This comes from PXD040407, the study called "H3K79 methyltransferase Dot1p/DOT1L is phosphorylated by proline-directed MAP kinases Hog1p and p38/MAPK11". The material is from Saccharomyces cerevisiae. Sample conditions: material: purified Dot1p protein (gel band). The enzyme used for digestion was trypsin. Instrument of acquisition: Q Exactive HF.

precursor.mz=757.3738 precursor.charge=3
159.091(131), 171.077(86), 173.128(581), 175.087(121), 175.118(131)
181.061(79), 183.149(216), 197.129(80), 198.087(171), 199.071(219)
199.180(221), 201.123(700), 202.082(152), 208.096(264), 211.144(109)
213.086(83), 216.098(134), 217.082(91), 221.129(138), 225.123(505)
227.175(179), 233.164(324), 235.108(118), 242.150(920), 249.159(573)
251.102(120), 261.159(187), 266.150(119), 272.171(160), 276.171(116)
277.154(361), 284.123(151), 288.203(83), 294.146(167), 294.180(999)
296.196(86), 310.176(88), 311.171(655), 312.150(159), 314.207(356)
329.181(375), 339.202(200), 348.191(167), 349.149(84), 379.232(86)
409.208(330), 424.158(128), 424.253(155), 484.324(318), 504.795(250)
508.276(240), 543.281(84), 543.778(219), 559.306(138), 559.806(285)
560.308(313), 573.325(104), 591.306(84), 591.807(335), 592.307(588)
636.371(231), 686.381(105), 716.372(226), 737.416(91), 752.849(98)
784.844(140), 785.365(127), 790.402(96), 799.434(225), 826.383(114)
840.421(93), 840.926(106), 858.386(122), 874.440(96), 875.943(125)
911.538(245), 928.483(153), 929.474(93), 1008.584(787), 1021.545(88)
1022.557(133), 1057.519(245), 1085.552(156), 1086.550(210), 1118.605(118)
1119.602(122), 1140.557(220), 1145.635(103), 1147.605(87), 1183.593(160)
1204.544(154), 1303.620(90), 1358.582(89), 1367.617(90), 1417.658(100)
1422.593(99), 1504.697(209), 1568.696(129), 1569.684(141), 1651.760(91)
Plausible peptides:
  LQSILFSNYM(ox)EEYKVDFK [99%]
Mods: oxidation on M10
Theoretical neutral mass: 2269.0977 Da
Share of listed intensity explained: 38%
Organism: Saccharomyces cerevisiae
Fragment ions: b2-NH3 at 225.12 | b2 at 242.15 | y2-H2O at 276.17 | y2-NH3 at 277.15 | y2 at 294.18 | int SIL-H2O at 296.20 | y5-NH3^2 at 310.18 | b3-H2O at 311.17 | int SIL at 314.21 | b3 at 329.18 | int LFS at 348.19 | int FSN at 349.15 | y3 at 409.21 | b4-H2O at 424.25 | y4 at 508.28 | y5 at 636.37 | y12-CH4SO^2 at 752.85 | y12^2 at 784.84 | y6 at 799.43 | y13-CH4SO^2 at 826.38 | y13^2 at 858.39 | y7 at 928.48 | y8 at 1057.52 | y9-CH4SO at 1140.56 | y9 at 1204.54 | y10-CH4SO at 1303.62 | y10 at 1367.62 | y11-CH4SO at 1417.66 | y12-CH4SO at 1504.70 | y12 at 1568.70 | y13-CH4SO at 1651.76